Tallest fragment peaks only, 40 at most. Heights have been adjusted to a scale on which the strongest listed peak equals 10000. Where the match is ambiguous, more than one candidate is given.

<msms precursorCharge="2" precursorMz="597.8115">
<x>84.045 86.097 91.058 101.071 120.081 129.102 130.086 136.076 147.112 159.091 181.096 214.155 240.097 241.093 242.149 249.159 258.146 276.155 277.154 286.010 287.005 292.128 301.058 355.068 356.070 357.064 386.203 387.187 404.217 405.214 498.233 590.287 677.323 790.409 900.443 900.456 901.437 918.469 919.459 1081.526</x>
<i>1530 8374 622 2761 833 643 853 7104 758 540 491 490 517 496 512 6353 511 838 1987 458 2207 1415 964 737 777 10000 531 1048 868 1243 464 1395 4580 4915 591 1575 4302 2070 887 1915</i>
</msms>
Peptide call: IYQLSWQEK
Confidence in the match: almost certain
Precursor error: +0.3 ppm; Explained intensity: 76%; Backbone bonds with an ion: 8 of 8; Source protein: Glutamine cyclotransferase (BKM63_22030, A0A1J7CDB0); Location: 192-200; Organism: Flavobacterium johnsoniae; Residues whose order the peaks leave open: none
Fragment matches: 84.045: Imm-E-H2O | 86.097: Imm-L/I | 101.071: Imm-Q | 129.102: y1-H2O+ | 130.086: y1-NH3+ | 136.076: Imm-Y | 147.112: y1+ | 159.091: Imm-W | 214.155: QL-CO internal | 242.149: QL internal | 249.159: a2+ | 258.146: y2-H2O+ | 276.155: y2+ | 277.154: b2+ | 292.128: YQ internal | 386.203: y3-H2O+ | 387.187: y3-NH3+ | 404.217: y3+ | 405.214: b3+ | 590.287: y4+ | 677.323: y5+ | 790.409: y6+ | 900.456: y7-H2O+ | 901.437: y7-NH3+ | 918.469: y7+ | 919.459: b7+ | 1081.526: y8+

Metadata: The sample was sourced from Flavobacterium johnsoniae. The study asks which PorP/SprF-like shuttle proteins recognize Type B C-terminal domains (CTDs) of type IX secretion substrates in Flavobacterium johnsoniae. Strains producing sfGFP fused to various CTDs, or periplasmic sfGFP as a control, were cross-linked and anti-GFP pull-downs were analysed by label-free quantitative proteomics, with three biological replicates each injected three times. The sample: strain: CJ1827 (streptomycin-resistant derivative of ATCC 17061); material: cell lysate; medium: Casitone Yeast Extract (CYE); extract: anti-GFP co-immunoprecipitation after DSSO cross-linking. The peptides result from digestion with trypsin. Acquired on Q Exactive Plus. The peak lists were processed by MaxQuant, which moves fragments of known charge to their 1+ m/z.